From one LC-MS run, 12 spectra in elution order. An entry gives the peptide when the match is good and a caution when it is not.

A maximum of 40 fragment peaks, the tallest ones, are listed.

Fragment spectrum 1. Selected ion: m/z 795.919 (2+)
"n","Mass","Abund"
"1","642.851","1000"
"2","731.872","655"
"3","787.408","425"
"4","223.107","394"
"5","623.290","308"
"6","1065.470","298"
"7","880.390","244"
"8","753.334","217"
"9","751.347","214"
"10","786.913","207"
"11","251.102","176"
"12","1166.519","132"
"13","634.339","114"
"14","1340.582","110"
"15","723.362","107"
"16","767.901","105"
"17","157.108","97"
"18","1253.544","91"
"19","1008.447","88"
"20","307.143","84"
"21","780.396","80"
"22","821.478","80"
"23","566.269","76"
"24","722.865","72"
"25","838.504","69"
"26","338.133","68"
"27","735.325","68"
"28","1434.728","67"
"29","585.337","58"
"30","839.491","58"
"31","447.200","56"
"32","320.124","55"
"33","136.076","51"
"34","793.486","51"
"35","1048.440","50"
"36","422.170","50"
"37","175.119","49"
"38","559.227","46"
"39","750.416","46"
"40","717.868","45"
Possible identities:
- RPPAR(+14.02)FVPPHDC(+57.02)K, medium
Observed mass: 1589.823 Da
Peak assignments:
mz,ion
307.143,y2+
422.170,y3+
447.200,internal PPHD
559.227,y4+
585.337,b10++
634.339,b11-NH3++
642.851,b11++
717.868,y12++
722.865,b12++
723.362,b12++ M+1
735.325,y6-H2O+
753.334,y6+
786.913,precursor-H2O++
787.408,precursor-NH3++
821.478,b7-NH3+
838.504,b7+
1434.728,y12+

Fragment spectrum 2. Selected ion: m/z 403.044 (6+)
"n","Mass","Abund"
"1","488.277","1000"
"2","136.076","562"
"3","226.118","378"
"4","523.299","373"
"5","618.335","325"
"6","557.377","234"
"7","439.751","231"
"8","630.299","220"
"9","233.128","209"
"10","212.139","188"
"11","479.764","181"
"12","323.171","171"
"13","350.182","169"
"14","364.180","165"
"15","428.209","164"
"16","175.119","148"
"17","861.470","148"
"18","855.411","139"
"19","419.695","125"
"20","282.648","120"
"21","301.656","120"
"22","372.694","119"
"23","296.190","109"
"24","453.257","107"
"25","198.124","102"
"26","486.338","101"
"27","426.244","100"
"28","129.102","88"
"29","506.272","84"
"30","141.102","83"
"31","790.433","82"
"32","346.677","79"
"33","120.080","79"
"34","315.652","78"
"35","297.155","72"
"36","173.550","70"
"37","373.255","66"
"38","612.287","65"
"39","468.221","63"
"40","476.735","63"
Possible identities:
- KHNSYPQPPQPYPAQRPPGPR with an M+1 precursor, high
Modified residues: none | Elemental formula: C109H162N34O29 | Species: Homo sapiens | Observed mass: 2412.220 Da (M+1 peak)
Peak assignments:
mz,ion
136.076,imm Y
175.119,y1+
198.124,internal PQ-CO
226.118,internal PQ
297.155,internal PAQ
315.652,b5++
323.171,internal PQP
364.180,b6++
419.695,b7-NH3++
426.244,y4+
428.209,b7++
439.751,y8++
453.257,internal PAQR
468.221,b8-NH3++
476.735,b8++
479.764,y9-NH3++
488.277,y9++
506.272,y5-NH3+
523.299,y5+
612.287,b5-H2O+
618.335,y11++
630.299,b5+
790.433,y7-NH3+
855.411,b7+
861.470,y8-NH3+

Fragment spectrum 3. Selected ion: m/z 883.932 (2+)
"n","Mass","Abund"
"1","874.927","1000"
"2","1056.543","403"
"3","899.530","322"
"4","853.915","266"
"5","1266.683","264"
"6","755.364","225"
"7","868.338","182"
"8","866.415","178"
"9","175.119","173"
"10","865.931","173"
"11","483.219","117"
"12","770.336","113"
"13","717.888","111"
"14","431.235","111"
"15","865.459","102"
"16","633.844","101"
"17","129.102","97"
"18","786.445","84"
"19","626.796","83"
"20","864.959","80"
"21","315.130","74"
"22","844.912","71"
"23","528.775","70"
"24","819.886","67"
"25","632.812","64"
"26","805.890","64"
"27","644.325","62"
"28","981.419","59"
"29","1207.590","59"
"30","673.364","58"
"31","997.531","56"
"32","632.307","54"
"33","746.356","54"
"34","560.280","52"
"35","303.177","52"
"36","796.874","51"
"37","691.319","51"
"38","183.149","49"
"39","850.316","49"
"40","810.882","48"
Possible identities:
- KEKEEADLLLEQQR + a calcium ion in place of two protons (+37.947 Da) (site open), fairly high
Observed mass: 1765.849 Da
Peak assignments:
mz,ion
175.119,y1+
303.177,y2+
431.235,y3+
560.280,y4+
626.796,y10++
644.325,b5+
673.364,y5+
691.319,y11++
746.356,y12-H2O++
755.364,y12++
786.445,y6+
796.874,b13++
810.882,y13-H2O++
819.886,y13++
868.338,b7+
874.927,precursor-H2O++
899.530,y7+
981.419,b8+
1207.590,b10+

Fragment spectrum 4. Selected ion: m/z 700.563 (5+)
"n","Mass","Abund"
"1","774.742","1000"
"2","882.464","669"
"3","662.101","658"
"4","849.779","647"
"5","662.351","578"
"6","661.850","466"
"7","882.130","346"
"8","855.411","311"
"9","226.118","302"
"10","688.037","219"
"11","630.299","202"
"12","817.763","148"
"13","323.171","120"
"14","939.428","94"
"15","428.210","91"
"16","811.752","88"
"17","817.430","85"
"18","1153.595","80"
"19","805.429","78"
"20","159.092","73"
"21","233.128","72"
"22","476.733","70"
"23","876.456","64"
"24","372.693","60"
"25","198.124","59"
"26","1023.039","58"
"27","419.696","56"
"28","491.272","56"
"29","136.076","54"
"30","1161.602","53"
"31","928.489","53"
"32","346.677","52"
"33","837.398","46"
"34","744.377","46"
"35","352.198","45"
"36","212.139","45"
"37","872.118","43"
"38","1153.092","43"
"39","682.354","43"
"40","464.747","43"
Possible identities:
- KHNSYPQPPQPYPAQRPPGPR(+14.02)YPPYTTPPR, very low
Observed mass: 3497.779 Da
Peak assignments:
mz,ion
136.076,imm Y
198.124,internal PQ-CO
226.118,internal PQ
323.171,internal PQP
352.198,y3-NH3+
419.696,b7-NH3++
428.210,b7++
464.747,y8++
476.733,b8++
630.299,b5+
688.037,y18+++
774.742,y20+++
805.429,y14++
817.430,y21+++
817.763,y21+++ M+1
837.398,b7-H2O+
849.779,y22+++
855.411,b7+
882.130,y23+++
882.464,y23+++ M+1
928.489,y8+
1023.039,y18-NH3++
1153.092,y20-NH3++
1153.595,y20-NH3++ M+1
1161.602,y20++

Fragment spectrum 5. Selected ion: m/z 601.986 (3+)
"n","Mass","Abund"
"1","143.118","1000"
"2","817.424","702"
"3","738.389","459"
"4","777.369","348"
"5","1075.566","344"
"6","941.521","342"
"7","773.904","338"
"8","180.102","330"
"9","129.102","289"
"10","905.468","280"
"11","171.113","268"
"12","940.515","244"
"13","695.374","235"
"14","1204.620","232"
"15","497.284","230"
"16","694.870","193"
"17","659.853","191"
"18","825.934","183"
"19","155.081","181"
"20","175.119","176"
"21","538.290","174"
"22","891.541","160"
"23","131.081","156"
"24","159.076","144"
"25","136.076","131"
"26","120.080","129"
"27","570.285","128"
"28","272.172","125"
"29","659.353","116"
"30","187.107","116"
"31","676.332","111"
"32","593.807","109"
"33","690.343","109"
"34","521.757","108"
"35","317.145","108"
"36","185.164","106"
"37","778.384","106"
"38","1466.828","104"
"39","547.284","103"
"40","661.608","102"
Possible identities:
- GLSASALEGLKTEEGSVR, high
Modified residues: none | Elemental formula: C75H130N22O29 | Species: Homo sapiens | Observed mass: 1802.936 Da
Peak assignments:
mz,ion
131.081,internal SA-CO
143.118,a2+
159.076,internal SA
171.113,b2+
175.119,y1+
187.107,internal SV
317.145,internal SASA
538.290,y10++
547.284,y5+
593.807,y11-H2O++
659.353,y12++
676.332,y6+
694.870,y13++
695.374,y13++ M+1
738.389,y14++
773.904,y15++
777.369,y7+
817.424,y16++
905.468,y8+
1075.566,y10+
1204.620,y11+

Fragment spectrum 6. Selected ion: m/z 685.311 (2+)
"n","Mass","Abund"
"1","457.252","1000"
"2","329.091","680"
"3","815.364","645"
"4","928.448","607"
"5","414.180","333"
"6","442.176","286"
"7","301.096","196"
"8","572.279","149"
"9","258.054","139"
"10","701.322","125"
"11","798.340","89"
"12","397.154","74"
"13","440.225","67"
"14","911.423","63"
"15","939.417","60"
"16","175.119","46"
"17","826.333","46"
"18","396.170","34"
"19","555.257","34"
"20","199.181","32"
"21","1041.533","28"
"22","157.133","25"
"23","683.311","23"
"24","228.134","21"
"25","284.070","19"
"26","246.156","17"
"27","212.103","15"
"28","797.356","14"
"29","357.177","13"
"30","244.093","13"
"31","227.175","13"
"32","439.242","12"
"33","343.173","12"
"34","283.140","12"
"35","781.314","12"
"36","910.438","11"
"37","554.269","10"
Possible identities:
- C(+57.02)N(-17.03)AIINEDPNAR, medium
Observed mass: 1368.607 Da
Peak assignments:
mz,ion
175.119,y1+
199.181,internal II-CO
212.103,internal PN
227.175,internal II
228.134,internal IN
244.093,internal NE
246.156,y2+
258.054,b2+
283.140,internal PNA
301.096,a3+
329.091,b3+
343.173,y3-NH3+
357.177,internal INE
414.180,a4+
439.242,y4-H2O+
440.225,y4-NH3+
442.176,b4+
457.252,y4+
554.269,y5-H2O+
555.257,b5+
572.279,y5+
683.311,y6-H2O+
701.322,y6+
781.314,b7-NH3+
797.356,y7-H2O+
798.340,b7+
815.364,y7+
910.438,y8-H2O+
911.423,y8-NH3+
928.448,y8+
1041.533,y9+

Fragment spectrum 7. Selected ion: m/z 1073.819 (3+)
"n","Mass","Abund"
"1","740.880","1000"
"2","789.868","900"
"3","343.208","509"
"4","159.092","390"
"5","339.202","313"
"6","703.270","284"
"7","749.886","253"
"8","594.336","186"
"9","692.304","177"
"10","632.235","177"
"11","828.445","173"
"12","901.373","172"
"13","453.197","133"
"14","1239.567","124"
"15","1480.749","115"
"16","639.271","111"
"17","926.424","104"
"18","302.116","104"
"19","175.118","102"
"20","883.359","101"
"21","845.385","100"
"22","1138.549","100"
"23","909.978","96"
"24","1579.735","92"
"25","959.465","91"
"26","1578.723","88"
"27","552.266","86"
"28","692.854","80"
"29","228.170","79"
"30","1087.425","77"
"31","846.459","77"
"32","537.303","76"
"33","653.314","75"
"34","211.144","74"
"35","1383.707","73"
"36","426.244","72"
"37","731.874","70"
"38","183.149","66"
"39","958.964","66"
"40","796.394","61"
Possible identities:
- ESWPGM(+15.99)GSGEAPTPLQPPEEVTPHPAT(+79.97)PAR, low
- ESW(+15.99)PGMGSGEAPTPLQPPEEVTPHPAT(+79.97)PAR, very low
- ESWP(+15.99)GMGSGEAPTPLQPPEEVTPHPAT(+79.97)PAR, very low
The doubt is over which residue is modified.
Species: Homo sapiens | Observed mass: 3218.435 Da
Peak assignments (top candidate):
mz,ion
159.092,imm W
175.118,y1+
183.149,internal PL-CO
211.144,internal PL
302.116,internal PGM(+15.99)
339.202,internal PLQ
343.208,y3+
426.244,y4-H3PO4+
453.197,internal PPEE
537.303,internal PTPLQ
552.266,internal PPEEV
594.336,y6-H3PO4+
653.314,internal PPEEVT
692.304,y6+
740.880,y14-H3PO4++
789.868,y14++
828.445,y8-H3PO4+
845.385,y15-NH3++
909.978,y17-H3PO4++
926.424,y8+
958.964,y17++
959.465,y17++ M+1
1087.425,b11-H2O+
1383.707,y13-H3PO4+
1480.749,y14-H3PO4+
1578.723,y14+
1579.735,y14+ M+1

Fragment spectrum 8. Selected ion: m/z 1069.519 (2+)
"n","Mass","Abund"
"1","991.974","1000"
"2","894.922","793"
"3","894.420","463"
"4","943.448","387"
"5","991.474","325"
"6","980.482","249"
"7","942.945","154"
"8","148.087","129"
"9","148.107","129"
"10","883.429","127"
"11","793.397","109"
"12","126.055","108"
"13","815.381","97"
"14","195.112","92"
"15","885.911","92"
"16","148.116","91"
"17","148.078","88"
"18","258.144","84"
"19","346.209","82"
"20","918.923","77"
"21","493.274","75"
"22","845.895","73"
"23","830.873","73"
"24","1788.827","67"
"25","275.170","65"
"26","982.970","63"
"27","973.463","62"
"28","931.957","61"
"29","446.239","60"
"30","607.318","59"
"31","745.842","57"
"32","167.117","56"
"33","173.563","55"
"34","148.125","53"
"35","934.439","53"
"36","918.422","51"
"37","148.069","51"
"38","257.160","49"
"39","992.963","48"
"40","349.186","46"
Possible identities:
- GVPPPPGPPSEPVDWNFAQK with a sodium ion in place of a proton (+21.982 Da); the site is not settled, low
Observed mass: 2137.023 Da
Peak assignments:
mz,ion
257.160,y2-H2O+
258.144,y2-NH3+
275.170,y2+
346.209,y3+
349.186,internal PPPG
446.239,internal PPPPG
493.274,y4+
607.318,y5+
793.397,y6+
845.895,y15++
885.911,y16-NH3++
894.420,y16++
894.922,y16++ M+1
934.439,y17-NH3++
942.945,y17++
991.474,y18++

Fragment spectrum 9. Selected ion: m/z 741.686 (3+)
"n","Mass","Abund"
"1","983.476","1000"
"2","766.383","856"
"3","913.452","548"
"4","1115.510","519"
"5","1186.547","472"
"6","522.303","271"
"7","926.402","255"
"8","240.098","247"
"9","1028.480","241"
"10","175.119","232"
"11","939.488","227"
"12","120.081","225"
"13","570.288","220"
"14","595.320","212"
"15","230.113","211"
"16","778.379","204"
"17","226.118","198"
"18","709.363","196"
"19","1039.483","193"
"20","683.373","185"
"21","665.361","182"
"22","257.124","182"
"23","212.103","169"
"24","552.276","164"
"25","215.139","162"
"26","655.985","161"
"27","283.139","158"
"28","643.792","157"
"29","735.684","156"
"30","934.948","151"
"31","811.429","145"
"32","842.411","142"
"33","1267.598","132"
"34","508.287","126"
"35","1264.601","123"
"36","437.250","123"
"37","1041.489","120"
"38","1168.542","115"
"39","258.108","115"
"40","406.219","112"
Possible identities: no confident match
Observed mass: 2222.036 Da

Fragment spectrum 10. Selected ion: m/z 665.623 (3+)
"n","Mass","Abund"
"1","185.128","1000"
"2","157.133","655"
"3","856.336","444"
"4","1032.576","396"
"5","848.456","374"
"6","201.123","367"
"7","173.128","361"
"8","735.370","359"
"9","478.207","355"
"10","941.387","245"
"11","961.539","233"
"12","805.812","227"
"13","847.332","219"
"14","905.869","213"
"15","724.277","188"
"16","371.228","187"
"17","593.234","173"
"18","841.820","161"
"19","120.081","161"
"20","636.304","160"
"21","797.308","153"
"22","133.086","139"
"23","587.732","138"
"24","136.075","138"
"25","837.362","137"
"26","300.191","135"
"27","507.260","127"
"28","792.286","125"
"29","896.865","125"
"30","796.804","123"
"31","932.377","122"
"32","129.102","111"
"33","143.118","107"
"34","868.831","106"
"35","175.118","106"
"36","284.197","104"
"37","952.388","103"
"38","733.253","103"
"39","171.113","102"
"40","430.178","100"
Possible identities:
- LAVTSYADIADLMDC(+57.02)GNK plus a potassium ion in place of a proton (+37.956 Da), site not determined, fairly high
Species: Homo sapiens | Observed mass: 1993.847 Da
Peak assignments:
mz,ion
129.102,y1-H2O+
136.075,imm Y
143.118,internal AV-CO
157.133,a2+
171.113,internal AV
173.128,internal VT-CO
185.128,b2+
201.123,internal VT
284.197,b3+
478.207,y4+
593.234,y5+
724.277,y6+
796.804,y14-H2O++
797.308,y14-NH3++
805.812,y14++
837.362,y7+
847.332,y15-H2O++
856.336,y15++
896.865,y16-H2O++
905.869,y16++
932.377,y17-H2O++
941.387,y17++
952.388,y8+

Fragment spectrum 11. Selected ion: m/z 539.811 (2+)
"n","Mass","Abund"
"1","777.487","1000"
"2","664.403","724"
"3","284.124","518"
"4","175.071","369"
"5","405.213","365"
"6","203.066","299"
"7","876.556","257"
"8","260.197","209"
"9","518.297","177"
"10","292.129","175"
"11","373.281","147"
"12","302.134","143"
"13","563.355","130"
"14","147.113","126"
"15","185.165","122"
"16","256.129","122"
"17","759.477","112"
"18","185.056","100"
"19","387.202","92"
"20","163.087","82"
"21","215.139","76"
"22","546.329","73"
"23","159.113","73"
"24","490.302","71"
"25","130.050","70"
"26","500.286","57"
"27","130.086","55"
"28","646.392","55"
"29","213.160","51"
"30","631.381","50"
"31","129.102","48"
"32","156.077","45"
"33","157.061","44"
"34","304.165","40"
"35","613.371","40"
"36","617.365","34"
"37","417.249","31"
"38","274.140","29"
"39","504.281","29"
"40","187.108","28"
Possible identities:
- DSVLTW(+3.99)LLK, fairly high
Modified residues: oxidation to kynurenine on W6 | Elemental formula: C50H83N11O15 | Observed mass: 1077.607 Da
Peak assignments:
mz,ion
129.102,y1-H2O+
130.086,y1-NH3+
147.113,y1+
159.113,internal SV-CO
175.071,a2+
185.056,b2-H2O+
185.165,internal VL-CO
187.108,internal SV
203.066,b2+
213.160,internal VL
215.139,internal LT
260.197,y2+
274.140,a3+
284.124,b3-H2O+
292.129,internal TW(+3.99)
302.134,b3+
304.165,internal W(+3.99)L
373.281,y3+
387.202,internal LTW(+3.99)-H2O
405.213,internal LTW(+3.99)
417.249,internal W(+3.99)LL
504.281,internal VLTW(+3.99)
518.297,internal LTW(+3.99)L
546.329,y4-NH3+
563.355,y4+
646.392,y5-H2O+
664.403,y5+
759.477,y6-H2O+
777.487,y6+
876.556,y7+

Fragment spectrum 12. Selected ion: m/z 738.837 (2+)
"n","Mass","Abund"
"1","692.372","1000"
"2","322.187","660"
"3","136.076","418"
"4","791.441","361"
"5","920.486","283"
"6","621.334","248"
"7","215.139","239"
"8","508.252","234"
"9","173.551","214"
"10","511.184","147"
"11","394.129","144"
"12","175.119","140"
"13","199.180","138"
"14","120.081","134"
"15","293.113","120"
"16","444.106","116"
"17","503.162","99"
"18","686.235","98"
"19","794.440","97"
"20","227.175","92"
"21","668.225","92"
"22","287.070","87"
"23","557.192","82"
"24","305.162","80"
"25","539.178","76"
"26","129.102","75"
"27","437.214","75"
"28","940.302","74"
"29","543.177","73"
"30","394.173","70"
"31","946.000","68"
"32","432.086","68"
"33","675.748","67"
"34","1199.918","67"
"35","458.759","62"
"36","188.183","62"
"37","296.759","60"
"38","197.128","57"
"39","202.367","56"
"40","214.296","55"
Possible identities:
- EIC(+47.98)YEVALADFR, fairly high
Modified residues: trioxidation on C3 | Elemental formula: C64H97N15O23S | Species: Homo sapiens | Observed mass: 1475.659 Da
Peak assignments:
mz,ion
120.081,imm F
136.076,imm Y
175.119,y1+
215.139,a2+
293.113,internal YE
305.162,y2-NH3+
322.187,y2+
394.129,b3+
437.214,y3+
444.106,internal C(+47.98)YE
508.252,y4+
539.178,b4-H2O+
543.177,internal C(+47.98)YEV
557.192,b4+
621.334,y5+
668.225,b5-H2O+
686.235,b5+
692.372,y6+
791.441,y7+
920.486,y8+

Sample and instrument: The sample under study is from Homo sapiens. The sample: material: purified recombinant KIF1C-GFP; treatment: none (KIF1C alone); salt: 150 mM NaCl. Protease: trypsin. Spectra from Orbitrap Fusion.